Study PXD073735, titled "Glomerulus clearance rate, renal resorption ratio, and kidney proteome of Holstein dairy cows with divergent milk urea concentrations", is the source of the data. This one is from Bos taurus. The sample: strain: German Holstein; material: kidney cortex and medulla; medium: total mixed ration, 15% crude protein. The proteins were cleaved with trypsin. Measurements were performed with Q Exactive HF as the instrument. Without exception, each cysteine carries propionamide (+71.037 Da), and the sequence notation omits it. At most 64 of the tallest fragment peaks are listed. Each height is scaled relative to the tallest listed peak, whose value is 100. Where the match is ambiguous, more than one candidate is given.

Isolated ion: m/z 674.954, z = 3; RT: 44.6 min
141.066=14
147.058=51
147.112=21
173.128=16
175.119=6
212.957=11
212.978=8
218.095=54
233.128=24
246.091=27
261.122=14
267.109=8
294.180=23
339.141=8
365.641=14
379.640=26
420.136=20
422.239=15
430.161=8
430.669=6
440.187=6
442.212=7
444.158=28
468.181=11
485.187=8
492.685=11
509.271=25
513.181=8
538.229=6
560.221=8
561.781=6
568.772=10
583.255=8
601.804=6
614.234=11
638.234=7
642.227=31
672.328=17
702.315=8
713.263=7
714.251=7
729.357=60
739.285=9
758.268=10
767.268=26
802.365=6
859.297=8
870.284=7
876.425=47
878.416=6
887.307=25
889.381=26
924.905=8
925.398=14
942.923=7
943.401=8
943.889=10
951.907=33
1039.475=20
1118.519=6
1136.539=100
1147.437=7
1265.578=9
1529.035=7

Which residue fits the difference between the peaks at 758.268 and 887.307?
The spacing comes out at 129.039. That corresponds to glutamate (E), residue mass 129.043.

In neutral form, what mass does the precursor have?
2021.840 Da, calculated as (m/z − 1.00728) × 3.

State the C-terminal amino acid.
Lysine, K.

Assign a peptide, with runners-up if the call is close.
1. CACSNHEPYFGYSGAFK (0.99)

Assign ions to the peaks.
1136.539 y10 | 729.357 y7 | 218.095 a2 | 147.058 a1 | 876.425 y8 | 444.158 b7^2+ | 246.091 b2 | 379.640 b6^2+ | 889.381 y15^2+ | 509.271 y5 | 887.307 b7 | 233.128 int PY-CO | 294.180 y2 | 147.112 y1 | 420.136 b3 | 1039.475 y9 | 672.328 y6 | 422.239 y4 | 261.122 int PY | 925.398 y16^2+ M+1 | 492.685 b8^2+ | 468.181 int SNHE | 568.772 y10^2+ | 758.268 b6 | 1265.578 y11 | 924.905 y16^2+ | 339.141 int SNH | 267.109 int HE | 870.284 b7-NH3 | 1147.437 b9 | 1118.519 y10-H2O | 802.365 y14^2+

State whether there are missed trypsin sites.
No site was missed.

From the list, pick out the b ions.
b2, b3, b6, b7, b8 and b9.